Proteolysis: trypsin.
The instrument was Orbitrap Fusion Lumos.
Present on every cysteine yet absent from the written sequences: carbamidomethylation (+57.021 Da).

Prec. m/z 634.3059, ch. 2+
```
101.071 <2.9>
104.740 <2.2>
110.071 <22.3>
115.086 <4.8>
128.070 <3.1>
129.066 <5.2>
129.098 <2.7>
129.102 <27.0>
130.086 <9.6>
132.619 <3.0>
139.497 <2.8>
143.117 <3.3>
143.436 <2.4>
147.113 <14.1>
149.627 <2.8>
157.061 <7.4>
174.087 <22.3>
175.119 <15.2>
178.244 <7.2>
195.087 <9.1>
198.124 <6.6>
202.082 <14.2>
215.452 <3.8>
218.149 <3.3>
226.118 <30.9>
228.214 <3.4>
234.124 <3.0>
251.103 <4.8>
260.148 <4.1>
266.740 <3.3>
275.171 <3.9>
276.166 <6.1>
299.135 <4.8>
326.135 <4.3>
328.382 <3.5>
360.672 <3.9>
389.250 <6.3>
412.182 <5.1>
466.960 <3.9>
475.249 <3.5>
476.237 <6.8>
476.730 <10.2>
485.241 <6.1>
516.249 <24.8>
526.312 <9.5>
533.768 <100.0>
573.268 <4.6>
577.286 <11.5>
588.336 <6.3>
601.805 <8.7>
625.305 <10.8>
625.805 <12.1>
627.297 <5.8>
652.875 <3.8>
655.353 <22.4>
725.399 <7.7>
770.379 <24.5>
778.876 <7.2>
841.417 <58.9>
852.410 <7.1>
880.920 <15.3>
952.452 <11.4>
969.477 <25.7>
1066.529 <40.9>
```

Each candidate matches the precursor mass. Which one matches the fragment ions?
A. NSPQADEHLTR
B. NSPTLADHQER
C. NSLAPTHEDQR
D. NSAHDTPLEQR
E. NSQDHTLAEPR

Best fit: A
Ion types: b and y; matched: 14 for A, 8 for B, 5 for C, 5 for D and 5 for E.

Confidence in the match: confident
Assigned peaks:
immonium Q: 101.071
immonium H: 110.071
a2: 174.087
y1: 175.119
int PQ-CO: 198.124
b2: 202.082
int PQ: 226.118
y2: 276.166
b3: 299.135
y3: 389.250
int PQAD: 412.182
y8-H2O++: 476.237
y8-NH3++: 476.730
y8++: 485.241
y4: 526.312
y9++: 533.768
y10++: 577.286
prec-H2O++: 625.305
prec-H2O++ isotope: 625.805
y5: 655.353
y6: 770.379
y7: 841.417
y8-NH3: 952.452
y8: 969.477
y9: 1066.529